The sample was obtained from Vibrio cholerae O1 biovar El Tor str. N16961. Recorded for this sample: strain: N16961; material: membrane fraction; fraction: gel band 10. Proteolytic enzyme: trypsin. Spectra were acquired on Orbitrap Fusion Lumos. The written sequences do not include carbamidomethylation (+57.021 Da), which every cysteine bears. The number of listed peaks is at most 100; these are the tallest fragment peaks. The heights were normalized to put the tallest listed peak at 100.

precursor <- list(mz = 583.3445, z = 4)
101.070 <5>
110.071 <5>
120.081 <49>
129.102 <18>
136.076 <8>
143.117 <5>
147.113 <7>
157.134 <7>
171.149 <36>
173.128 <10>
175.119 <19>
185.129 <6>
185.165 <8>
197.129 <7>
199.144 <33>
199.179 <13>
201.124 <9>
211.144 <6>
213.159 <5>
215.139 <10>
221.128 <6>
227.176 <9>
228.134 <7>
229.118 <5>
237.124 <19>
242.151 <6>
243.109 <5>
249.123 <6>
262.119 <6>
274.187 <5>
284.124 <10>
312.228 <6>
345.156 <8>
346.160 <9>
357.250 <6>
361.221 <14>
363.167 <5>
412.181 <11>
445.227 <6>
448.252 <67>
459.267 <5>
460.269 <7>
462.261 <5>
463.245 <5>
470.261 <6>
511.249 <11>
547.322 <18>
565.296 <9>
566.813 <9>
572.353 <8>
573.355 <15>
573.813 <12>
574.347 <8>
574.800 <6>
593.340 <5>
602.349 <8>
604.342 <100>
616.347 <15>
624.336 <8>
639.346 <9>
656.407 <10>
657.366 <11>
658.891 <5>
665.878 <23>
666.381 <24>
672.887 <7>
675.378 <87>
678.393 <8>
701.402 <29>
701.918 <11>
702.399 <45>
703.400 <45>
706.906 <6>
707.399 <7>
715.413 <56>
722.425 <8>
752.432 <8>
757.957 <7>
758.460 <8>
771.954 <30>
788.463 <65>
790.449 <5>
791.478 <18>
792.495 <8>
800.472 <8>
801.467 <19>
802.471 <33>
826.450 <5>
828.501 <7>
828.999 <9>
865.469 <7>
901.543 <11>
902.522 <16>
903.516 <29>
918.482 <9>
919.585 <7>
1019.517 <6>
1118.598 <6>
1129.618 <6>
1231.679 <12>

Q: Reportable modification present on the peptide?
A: No reportable modification.

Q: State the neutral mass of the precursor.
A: In daltons, 2329.349, from (m/z − 1.00728) × 4.

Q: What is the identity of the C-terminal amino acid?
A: It is arginine (R).

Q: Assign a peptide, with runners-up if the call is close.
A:
1. VVITQHLKPGEQVIIAGVSSVR: 99%

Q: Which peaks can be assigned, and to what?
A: 175.119: y1, 274.187: y2, 361.221: y3, 448.252: y4, 547.322: y5, 604.342: y6, 675.378: y7, 788.463: y8, 901.543: y9, 199.144: b2, 312.228: b3, 678.393: b6, 791.478: b7, 665.878: b12²⁺, 715.413: b13²⁺, 771.954: b14²⁺, 828.501: b15²⁺, 657.366: y7-H2O, 593.340: b11-NH3²⁺, 706.906: b13-NH3²⁺, 171.149: a2, 157.134: internal IA-CO, 185.129: internal IA, 185.165: internal VI-CO, 197.129: internal IT-H2O, 199.179: internal II-CO, 213.159: internal VI, 215.139: internal IT, 227.176: internal II, 228.134: internal QV, 242.151: internal IAG, 284.124: internal PGE, 412.181: internal PGEQ, 470.261: internal EQVI, 511.249: internal PGEQV, 624.336: internal PGEQVI, 101.070: immonium Q, 110.071: immonium H, 666.381: b12²⁺ iso1, 828.999: b15²⁺ iso1

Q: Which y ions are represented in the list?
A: y1, y2, y3, y4, y5, y6, y7, y8 and y9.

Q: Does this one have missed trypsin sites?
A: There are none.

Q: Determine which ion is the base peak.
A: The peak at m/z 604.342 is the ion y6, which here means the last 6 residues (GVSSVR), charge 1+.